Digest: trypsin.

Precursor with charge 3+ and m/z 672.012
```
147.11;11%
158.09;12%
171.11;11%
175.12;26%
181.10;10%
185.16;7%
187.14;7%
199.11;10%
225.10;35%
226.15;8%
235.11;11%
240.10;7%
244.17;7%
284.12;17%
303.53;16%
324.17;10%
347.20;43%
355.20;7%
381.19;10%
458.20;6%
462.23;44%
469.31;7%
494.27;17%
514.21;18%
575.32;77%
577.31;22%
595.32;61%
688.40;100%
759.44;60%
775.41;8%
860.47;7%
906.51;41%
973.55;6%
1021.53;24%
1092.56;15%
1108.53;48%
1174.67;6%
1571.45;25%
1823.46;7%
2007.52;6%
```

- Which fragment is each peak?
  175.12 [y1]; 347.20 [y3]; 462.23 [y4]; 575.32 [y5]; 688.40 [y6]; 759.44 [y7]; 906.51 [y8]; 1021.53 [y9]; 1092.56 [y10]; 225.10 [b2]; 324.17 [b3]; 381.19 [b4]; 494.27 [b5]; 595.32 [b6]; 1108.53 [b11]; 158.09 [y1-NH3]; 577.31 [b6-H2O]; 775.41 [b8-H2O]; 171.11 [GL internal]; 181.10 [TP-H2O internal]; 199.11 [TP internal]; 514.21 [PTEAD internal]

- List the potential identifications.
  SHVGLTPTEADFALLDTAR
How sure: 0.99
Not ruled out: nothing close

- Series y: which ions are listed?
  y1, y3, y4, y5, y6, y7, y8, y9 and y10.

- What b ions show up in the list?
  b2, b3, b4, b5, b6 and b11.

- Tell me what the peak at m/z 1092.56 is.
  Ion y10 is the peak at m/z 1092.56: the last 10 residues (ADFALLDTAR), charge 1+.